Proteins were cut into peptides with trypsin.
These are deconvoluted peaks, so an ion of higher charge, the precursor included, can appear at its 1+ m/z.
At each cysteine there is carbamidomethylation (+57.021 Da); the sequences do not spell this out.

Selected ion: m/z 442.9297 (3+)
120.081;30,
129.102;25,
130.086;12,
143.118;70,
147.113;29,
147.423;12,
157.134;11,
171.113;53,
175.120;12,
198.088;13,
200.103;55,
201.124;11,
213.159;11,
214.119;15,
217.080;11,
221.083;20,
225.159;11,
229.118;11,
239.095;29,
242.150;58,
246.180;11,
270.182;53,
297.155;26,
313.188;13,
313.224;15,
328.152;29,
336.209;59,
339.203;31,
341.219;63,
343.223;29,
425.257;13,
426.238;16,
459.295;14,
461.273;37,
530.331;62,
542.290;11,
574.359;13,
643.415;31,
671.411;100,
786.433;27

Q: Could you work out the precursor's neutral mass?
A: Computed: 1325.767 Da. Method: (m/z − 1.00728) × 3.

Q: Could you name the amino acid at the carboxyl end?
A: Lysine, written K.

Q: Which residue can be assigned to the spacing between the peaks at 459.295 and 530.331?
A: Observed difference: 71.036. Matching residue: alanine (A). Residue mass: 71.037.

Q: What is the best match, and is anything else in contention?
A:
1. LQSAAAAALAAAAVK, 0.99

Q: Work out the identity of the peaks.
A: 530.331 = y6; 242.150 = b2; 643.415 = y7; 147.113 = y1; 129.102 = y1-H2O; 459.295 = y5; 130.086 = y1-NH3; 542.290 = b6; 246.180 = y2

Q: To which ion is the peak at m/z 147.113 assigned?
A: m/z 147.113 corresponds to y1, i.e. the last residue (K), charge 1+.

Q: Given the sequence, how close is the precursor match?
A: m/z (calc) = 442.9295; error = +0.4 ppm.

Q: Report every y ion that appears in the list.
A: y1, y2, y5, y6 and y7.

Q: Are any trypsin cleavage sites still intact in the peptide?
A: No missed sites.